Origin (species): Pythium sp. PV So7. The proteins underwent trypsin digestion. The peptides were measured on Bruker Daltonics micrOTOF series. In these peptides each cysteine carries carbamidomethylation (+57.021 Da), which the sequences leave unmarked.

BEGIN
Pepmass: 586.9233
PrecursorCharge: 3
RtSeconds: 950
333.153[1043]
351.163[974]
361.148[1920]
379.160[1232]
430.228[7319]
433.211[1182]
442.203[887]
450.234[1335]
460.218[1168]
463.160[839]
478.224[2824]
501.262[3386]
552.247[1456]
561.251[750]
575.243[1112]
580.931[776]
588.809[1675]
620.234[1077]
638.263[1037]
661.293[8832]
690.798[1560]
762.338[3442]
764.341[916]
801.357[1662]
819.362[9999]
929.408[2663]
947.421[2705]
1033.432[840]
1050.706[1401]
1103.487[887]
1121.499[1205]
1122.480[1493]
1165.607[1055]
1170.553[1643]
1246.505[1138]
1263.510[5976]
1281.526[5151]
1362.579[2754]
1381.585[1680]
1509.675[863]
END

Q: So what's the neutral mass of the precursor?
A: Subtract 1.00728 from the m/z and multiply the result by 3: 1757.748 Da.

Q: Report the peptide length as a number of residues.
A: The peptide has 17 residues.

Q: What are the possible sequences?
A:
#1 GSSFVCSSQGTCAPEGK | 0.99

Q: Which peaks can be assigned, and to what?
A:
a4: 351.163
b4-H2O: 361.148
b4: 379.160
y4: 430.228
a5: 450.234
b5-H2O: 460.218
CSSQ internal: 463.160
b5: 478.224
y5: 501.262
y11-H2O^2: 552.247
y11^2: 561.251
b6: 638.263
y6: 661.293
y13^2: 690.798
y7: 762.338
y14^2: 764.341
y8-H2O: 801.357
y8: 819.362
y9-H2O: 929.408
y9: 947.421
y11-H2O: 1103.487
y11: 1121.499
y12-H2O: 1263.510
y12: 1281.526
y13-H2O: 1362.579
y14-H2O: 1509.675

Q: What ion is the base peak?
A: Ion y8 is the peak at m/z 819.362: the last 8 residues (GTCAPEGK), charge 1+.

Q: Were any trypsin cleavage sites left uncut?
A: The peptide contains none.